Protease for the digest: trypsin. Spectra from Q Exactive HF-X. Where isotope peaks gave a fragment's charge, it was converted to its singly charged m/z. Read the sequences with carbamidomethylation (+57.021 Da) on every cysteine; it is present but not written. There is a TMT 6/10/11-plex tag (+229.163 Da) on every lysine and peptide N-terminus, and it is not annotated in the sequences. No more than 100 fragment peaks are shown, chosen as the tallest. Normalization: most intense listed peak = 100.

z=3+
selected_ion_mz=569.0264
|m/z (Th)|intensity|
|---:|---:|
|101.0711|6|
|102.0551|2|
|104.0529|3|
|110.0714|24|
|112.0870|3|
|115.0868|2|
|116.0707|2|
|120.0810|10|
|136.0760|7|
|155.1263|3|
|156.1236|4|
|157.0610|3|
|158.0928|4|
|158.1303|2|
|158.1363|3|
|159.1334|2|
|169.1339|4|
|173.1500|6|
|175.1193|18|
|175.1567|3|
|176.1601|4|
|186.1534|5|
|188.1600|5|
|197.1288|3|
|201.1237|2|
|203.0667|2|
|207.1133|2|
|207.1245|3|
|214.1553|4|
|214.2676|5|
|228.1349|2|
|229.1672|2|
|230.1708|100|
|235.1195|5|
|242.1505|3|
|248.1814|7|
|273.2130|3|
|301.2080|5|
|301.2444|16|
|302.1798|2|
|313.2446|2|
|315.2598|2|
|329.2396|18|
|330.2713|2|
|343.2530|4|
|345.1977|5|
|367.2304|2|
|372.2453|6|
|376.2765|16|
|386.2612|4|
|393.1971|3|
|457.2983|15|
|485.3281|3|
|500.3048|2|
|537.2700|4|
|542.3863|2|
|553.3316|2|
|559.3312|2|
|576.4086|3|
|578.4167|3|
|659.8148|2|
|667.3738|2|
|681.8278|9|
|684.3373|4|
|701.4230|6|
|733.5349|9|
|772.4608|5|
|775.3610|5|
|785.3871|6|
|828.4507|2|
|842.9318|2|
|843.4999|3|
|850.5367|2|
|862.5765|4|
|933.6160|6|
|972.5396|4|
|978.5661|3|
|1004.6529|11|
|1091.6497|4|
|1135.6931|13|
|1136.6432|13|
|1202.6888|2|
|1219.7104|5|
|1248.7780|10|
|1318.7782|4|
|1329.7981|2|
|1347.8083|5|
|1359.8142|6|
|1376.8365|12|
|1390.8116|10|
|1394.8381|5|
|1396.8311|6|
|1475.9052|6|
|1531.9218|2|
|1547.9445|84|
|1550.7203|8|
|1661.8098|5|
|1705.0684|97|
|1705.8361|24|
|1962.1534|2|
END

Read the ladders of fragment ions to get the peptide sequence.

The precursor is at m/z 569.0264, its charge is 3+, and its neutral mass is 1704.057 Da.

The y ladder begins at 19.018 (water plus a proton) and is read from the C-terminus:
y1 376.2765: +357.2587 = K(+229.16)
y2 733.5349: +357.2584 = K(+229.16)
y3 862.5765: +129.0416 = E
y4 933.6160: +71.0395 = A
y5 1004.6529: +71.0369 = A
y6 1135.6931: +131.0402 = M
y7 1248.7780: +113.0849 = L/I
y8 1376.8365: +128.0585 = Q
Delta mass, final y ion to intact peptide (MH+): 328.23 = V with the terminal +229.16

b series | from N-terminus | start H+ (1.007):
b1 329.2396: +328.2323 = V with the terminal +229.16
b2 457.2983: +128.0587 = Q
b4 701.4230: +244.1247 = a mass that would fit F + P, or L/I + M
b5 772.4608: +71.0378 = A
b6 843.4999: +71.0391 = A
b7 972.5396: +129.0397 = E
b8 1329.7981: +357.2585 = K(+229.16)
Remainder from the last b ion to MH+ minus water: 357.26 = K(+229.16)

VQLMAAEKK, calculated mass 1704.058 Da, is the peptide that was matched. Telling L from I takes more than these masses.

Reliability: 99%
Peak annotations:
mz,ion
101.0711,imm(Q)
102.0551,imm(E)
104.0529,imm(M)
230.1708,whole tag
301.2444,a1
329.2396,b1
376.2765,y1
457.2983,b2
542.3863,a3
701.4230,b4
733.5349,y2
772.4608,b5
843.4999,b6
862.5765,y3
933.6160,y4
972.5396,b7
1004.6529,y5
1135.6931,y6
1248.7780,y7
1329.7981,b8
1359.8142,y8-NH3
1376.8365,y8
1705.0684,prec